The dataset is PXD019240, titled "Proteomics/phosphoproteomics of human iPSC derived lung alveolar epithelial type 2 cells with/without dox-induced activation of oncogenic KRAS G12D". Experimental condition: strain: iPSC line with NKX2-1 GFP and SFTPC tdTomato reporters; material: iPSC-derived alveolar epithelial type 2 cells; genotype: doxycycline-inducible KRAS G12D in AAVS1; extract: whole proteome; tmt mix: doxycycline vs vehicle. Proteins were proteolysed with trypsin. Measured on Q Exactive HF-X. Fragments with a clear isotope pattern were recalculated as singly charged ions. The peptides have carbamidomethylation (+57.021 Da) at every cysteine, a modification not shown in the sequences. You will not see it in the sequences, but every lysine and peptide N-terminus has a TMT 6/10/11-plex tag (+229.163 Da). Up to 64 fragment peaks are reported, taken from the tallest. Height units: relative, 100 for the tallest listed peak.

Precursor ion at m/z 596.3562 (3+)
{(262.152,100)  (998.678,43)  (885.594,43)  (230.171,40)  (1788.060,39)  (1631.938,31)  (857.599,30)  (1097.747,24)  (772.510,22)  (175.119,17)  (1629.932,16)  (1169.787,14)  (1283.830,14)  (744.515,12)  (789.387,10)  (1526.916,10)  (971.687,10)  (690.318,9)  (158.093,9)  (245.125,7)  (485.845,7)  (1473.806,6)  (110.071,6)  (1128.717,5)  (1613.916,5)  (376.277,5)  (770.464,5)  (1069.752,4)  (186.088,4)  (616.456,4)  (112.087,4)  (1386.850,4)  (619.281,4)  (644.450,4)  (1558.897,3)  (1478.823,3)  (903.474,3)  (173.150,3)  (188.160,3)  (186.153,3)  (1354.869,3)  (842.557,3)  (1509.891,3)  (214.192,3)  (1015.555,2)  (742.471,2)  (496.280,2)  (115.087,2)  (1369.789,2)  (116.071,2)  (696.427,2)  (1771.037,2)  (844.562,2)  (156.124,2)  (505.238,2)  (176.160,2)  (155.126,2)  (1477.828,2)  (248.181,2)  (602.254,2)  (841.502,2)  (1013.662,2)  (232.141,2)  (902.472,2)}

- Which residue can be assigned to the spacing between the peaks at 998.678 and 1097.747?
  The residue matching the gap of 99.069 is valine (V), residue mass 99.068.

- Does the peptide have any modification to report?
  None to report.

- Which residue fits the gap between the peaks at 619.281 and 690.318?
  The difference is 71.037, which corresponds to alanine (A), residue mass 71.037.

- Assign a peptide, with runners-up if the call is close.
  {"GKQLIVANAGDSR": "99%"}

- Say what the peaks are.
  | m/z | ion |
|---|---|
| 175.12 | y1 |
| 262.15 | y2 |
| 505.24 | y5 |
| 619.28 | y6 |
| 690.32 | y7 |
| 789.39 | y8 |
| 902.47 | y9 |
| 1015.56 | y10 |
| 644.45 | b2 |
| 772.51 | b3 |
| 885.59 | b4 |
| 998.68 | b5 |
| 1097.75 | b6 |
| 158.09 | y1-17 |
| 245.13 | y2-17 |
| 602.25 | y6-17 |
| 616.46 | a2 |
| 744.52 | a3 |
| 857.60 | a4 |
| 1069.75 | a6 |
| 186.09 | int AN |
| 112.09 | immonium R-17 |
| 230.17 | tag ion |

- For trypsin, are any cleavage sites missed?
  1 altogether: after K2.

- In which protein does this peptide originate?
  Protein phosphatase 1G (PPM1G, O15355), residues 338 to 350.

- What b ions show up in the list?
  b2, b3, b4, b5 and b6.

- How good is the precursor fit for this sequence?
  Error +0.1 ppm vs. calculated m/z 596.3562.